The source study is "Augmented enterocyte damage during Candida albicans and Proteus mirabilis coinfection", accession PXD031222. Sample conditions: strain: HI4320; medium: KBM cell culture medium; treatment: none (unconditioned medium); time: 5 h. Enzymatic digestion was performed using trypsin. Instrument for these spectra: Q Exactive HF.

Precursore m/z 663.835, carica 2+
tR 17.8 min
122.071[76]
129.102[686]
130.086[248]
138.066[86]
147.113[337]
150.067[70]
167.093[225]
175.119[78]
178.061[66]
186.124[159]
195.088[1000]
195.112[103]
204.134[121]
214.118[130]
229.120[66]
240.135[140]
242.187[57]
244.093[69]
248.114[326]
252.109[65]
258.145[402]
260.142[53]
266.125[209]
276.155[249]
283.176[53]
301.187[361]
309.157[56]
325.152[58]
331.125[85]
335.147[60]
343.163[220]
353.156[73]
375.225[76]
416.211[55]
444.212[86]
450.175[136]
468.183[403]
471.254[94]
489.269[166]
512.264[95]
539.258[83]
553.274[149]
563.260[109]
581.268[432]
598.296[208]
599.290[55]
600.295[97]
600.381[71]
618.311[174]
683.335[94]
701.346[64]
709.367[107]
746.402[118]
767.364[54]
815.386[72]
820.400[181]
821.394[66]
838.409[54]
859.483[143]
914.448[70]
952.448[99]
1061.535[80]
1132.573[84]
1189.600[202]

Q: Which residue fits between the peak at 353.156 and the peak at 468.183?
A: Gap 115.027: aspartate (D), residue mass 115.027.

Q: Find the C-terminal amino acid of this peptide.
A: Lysine, K.

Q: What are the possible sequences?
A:
#1 HGASDLKENVEK - confident, 99%

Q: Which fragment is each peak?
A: 147.113: y1; 276.155: y2; 375.225: y3; 489.269: y4; 618.311: y5; 746.402: y6; 859.483: y7; 1061.535: y9; 1132.573: y10; 1189.600: y11; 195.088: b2; 266.125: b3; 353.156: b4; 468.183: b5; 581.268: b6; 709.367: b7; 838.409: b8; 952.448: b9; 129.102: y1-H2O; 130.086: y1-NH3; 258.145: y2-H2O; 471.254: y4-H2O; 600.295: y5-H2O; 248.114: b3-H2O; 335.147: b4-H2O; 450.175: b5-H2O; 563.260: b6-H2O; 820.400: b8-H2O; 167.093: a2; 553.274: a6; 186.124: internal-NV-CO; 214.118: internal-NV; 229.120: internal-DL; 242.187: internal-LK; 244.093: internal-EN; 325.152: internal-ENV-H2O; 331.125: internal-GASD; 343.163: internal-ENV